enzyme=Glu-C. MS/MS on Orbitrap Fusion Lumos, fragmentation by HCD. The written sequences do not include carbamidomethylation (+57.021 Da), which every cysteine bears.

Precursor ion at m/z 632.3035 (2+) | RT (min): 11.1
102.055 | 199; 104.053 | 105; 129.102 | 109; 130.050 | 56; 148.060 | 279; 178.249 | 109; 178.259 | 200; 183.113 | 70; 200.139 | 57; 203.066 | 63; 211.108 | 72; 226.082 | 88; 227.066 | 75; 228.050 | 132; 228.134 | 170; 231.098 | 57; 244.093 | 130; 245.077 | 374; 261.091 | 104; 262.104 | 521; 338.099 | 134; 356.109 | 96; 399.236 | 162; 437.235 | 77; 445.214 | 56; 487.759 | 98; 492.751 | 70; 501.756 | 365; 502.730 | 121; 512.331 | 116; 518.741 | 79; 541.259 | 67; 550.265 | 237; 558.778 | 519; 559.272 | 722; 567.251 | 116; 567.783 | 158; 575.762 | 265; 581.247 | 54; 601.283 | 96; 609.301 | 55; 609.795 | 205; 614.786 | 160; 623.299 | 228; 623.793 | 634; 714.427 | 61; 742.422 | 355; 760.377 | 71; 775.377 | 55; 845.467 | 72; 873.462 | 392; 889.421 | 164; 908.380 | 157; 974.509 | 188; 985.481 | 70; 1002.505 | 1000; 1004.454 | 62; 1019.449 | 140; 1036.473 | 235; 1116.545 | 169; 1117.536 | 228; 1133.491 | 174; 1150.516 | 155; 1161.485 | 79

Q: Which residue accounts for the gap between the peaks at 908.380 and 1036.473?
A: gap=128.093; residue=lysine (K); residue mass=128.095

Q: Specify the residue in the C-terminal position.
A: E, glutamate.

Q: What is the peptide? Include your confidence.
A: INKRTEMENE
Certainty: 0.99

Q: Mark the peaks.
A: [(102.055, "imm E"), (104.053, "imm M"), (130.050, "y1-H2O"), (148.060, "y1"), (200.139, "a2"), (211.108, "b2-NH3"), (228.134, "b2"), (231.098, "internal-TE"), (244.093, "y2-H2O"), (245.077, "y2-NH3"), (261.091, "internal-EM"), (262.104, "y2"), (437.235, "b7²⁺"), (492.751, "b8-H2O²⁺"), (501.756, "b8²⁺"), (512.331, "b4"), (518.741, "y8²⁺"), (550.265, "b9-NH3²⁺"), (558.778, "b9²⁺"), (567.251, "y9-NH3²⁺"), (575.762, "y9²⁺"), (623.299, "prec-H2O²⁺"), (623.793, "prec-NH3²⁺"), (714.427, "a6"), (742.422, "b6"), (845.467, "a7"), (873.462, "b7"), (908.380, "y7"), (974.509, "a8"), (985.481, "b8-NH3"), (1002.505, "b8"), (1019.449, "y8-NH3"), (1036.473, "y8"), (1116.545, "b9"), (1133.491, "y9-NH3"), (1150.516, "y9")]